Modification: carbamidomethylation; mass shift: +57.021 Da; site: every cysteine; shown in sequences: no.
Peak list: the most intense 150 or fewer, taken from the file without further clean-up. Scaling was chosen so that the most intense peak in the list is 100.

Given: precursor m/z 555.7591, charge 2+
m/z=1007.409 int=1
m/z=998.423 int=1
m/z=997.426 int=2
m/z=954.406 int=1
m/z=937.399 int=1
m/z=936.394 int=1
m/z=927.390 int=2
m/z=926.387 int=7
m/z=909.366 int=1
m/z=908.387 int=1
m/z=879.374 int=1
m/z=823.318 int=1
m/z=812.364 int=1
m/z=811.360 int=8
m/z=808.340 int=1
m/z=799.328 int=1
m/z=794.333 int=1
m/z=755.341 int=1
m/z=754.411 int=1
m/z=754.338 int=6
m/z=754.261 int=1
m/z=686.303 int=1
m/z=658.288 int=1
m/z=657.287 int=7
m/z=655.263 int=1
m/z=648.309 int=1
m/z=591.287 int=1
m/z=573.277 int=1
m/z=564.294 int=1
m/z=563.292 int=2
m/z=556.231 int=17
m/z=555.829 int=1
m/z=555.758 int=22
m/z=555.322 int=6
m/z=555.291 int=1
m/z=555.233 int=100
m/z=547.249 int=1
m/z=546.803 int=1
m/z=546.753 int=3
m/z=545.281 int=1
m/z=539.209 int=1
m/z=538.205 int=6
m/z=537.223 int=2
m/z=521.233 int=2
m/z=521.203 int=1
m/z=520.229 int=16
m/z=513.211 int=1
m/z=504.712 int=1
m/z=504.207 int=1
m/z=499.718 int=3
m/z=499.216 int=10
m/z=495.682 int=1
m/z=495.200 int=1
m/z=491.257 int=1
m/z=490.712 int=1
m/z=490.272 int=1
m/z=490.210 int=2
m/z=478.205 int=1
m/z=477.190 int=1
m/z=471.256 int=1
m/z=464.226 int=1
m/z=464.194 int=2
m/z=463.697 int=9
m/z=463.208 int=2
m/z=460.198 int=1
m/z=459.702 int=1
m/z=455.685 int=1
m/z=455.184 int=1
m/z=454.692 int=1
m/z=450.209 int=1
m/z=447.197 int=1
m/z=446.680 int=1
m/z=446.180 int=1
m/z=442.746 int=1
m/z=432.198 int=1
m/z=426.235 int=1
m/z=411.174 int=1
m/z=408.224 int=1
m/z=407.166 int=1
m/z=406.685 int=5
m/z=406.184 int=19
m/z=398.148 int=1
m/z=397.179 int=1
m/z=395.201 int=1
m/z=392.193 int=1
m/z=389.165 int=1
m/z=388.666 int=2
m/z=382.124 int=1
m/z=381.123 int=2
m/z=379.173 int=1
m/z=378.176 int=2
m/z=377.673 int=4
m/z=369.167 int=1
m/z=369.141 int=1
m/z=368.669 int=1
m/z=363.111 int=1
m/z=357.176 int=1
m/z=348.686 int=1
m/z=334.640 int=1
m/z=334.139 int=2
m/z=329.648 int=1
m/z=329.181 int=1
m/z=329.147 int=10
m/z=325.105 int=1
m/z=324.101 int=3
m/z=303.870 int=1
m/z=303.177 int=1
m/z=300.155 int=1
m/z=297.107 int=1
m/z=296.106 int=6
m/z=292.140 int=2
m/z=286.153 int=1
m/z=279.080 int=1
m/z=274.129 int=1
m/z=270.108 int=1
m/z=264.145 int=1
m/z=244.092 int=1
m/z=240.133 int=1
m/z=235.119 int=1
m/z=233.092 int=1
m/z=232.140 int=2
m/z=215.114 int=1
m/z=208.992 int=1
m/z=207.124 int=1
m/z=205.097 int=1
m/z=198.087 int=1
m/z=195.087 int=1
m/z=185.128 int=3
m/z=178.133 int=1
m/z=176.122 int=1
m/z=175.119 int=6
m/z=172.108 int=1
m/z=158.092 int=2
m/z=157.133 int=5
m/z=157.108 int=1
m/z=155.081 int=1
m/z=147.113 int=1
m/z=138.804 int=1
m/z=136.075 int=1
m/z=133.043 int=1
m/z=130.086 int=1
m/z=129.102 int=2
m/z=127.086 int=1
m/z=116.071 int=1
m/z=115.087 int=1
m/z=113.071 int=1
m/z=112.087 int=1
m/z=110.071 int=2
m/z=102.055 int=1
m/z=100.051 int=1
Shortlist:
* LADGPHGCAGR, probability 99%
Modifications: only the fixed ones
Error: +0.0 ppm
Explained intensity: 52%
Bonds covered: 10 of 10
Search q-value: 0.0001
From protein: Soluble scavenger receptor cysteine-rich domain-containing protein SSC5D (SSC5D, A1L4H1)
Neutral mass: 1109.504 Da
Residues the ladder does not order: none
Peak identities: 110.071 H immonium | 112.087 R-17 immonium | 127.086 internal-GP-28 | 133.043 C(cam) immonium | 155.081 internal-GP | 157.108 y1-18 | 157.133 a2 | 158.092 y1-17 | 175.119 y1 | 176.122 y1 isotope | 185.128 b2 | 195.087 internal-HG | 207.124 internal-PH-28 | 215.114 y2-17 | 232.140 y2 | 235.119 internal-PH | 244.092 internal-ADG | 270.108 internal-DGP | 286.153 y3-17 | 292.140 internal-GPH | 300.155 b3 | 303.177 y3 | 329.147 y6^2 | 329.181 a4 | 329.648 y6^2 isotope | 357.176 b4 | 377.673 y7^2 | 378.176 y7^2 isotope | 406.184 y8^2 | 406.685 y8^2 isotope | 407.166 internal-DGPH | 446.180 y4-17 | 454.692 y9-18^2 | 455.184 y9-17^2 | 455.685 y9-17^2 isotope | 459.702 b10-18^2 | 463.208 y4 | 463.697 y9^2 | 490.210 y10-18^2 | 490.712 y10-18^2 isotope | 499.216 y10^2 | 499.718 y10^2 isotope | 520.229 y5 | 521.233 y5 isotope | 546.753 p-18^2 | 555.758 p^2 | 563.292 a6 | 564.294 a6 isotope | 573.277 b6-18 | 591.287 b6 | 648.309 b7 | 657.287 y6 | 658.288 y6 isotope | 754.338 y7 | 755.341 y7 isotope | 794.333 y8-17 | 808.340 b8 | 811.360 y8 | 812.364 y8 isotope | 879.374 b9 | 909.366 y9-17 | 926.387 y9 | 927.390 y9 isotope | 936.394 b10 | 937.399 b10 isotope | 997.426 y10 | 998.423 y10 isotope

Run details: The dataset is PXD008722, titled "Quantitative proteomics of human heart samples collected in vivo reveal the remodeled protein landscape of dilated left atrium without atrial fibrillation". The sample under study is from Homo sapiens. The sample: material: right atrium biopsy; clinical group: mitral valve regurgitation; fraction: 2. Digested with trypsin. Acquisition: HCD on Q Exactive.